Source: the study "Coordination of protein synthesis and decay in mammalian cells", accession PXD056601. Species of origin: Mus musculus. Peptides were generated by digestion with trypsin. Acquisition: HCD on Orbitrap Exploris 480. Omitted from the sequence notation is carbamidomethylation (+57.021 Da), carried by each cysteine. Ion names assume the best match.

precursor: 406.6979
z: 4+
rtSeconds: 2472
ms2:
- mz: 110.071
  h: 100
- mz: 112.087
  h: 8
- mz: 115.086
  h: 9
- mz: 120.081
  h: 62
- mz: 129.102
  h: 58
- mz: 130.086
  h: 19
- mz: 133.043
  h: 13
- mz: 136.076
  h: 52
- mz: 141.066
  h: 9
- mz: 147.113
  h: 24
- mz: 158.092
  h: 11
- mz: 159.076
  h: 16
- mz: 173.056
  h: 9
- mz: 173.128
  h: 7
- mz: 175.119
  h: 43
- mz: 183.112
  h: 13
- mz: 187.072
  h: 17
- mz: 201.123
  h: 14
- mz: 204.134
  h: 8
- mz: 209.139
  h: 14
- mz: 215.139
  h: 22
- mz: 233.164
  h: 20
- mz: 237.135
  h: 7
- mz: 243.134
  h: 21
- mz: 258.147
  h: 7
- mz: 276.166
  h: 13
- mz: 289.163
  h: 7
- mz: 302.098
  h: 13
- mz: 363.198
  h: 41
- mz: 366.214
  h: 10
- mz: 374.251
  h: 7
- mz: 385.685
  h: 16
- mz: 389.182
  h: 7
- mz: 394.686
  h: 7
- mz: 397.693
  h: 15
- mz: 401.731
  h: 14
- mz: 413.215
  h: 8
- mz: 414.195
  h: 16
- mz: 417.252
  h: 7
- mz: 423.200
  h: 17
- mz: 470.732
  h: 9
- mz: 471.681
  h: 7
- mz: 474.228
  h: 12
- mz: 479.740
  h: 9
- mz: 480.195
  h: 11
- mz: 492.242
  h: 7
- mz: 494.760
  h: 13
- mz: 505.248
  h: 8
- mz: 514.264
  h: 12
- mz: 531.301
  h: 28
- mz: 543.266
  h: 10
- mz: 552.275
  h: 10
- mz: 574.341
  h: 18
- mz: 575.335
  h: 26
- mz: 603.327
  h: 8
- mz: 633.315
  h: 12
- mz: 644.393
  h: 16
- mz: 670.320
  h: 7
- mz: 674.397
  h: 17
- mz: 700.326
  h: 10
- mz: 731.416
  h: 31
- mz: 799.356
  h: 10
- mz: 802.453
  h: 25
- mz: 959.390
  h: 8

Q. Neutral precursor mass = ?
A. By the relation M = (m/z − 1.00728) × 4, M is 1622.762 Da.

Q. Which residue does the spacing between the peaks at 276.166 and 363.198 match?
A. The spacing comes out at 87.032. That corresponds to serine (S), residue mass 87.032.

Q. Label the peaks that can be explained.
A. immonium H = 110.071, immonium R-NH3 = 112.087, y1-NH3 = 158.092, y1 = 175.119, a2 = 215.139, b2 = 243.134, int. GLS = 258.147, y2 = 276.166, y3 = 363.198, b7-H2O 2+ = 385.685, b7 2+ = 394.686, b8-H2O 2+ = 414.195, b8 2+ = 423.200, b9-H2O 2+ = 470.732, y4-H2O = 474.228, b9 2+ = 479.740, y4 = 492.242

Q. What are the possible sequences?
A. ELHSSPHGLSSESTR
Reliability: 0.99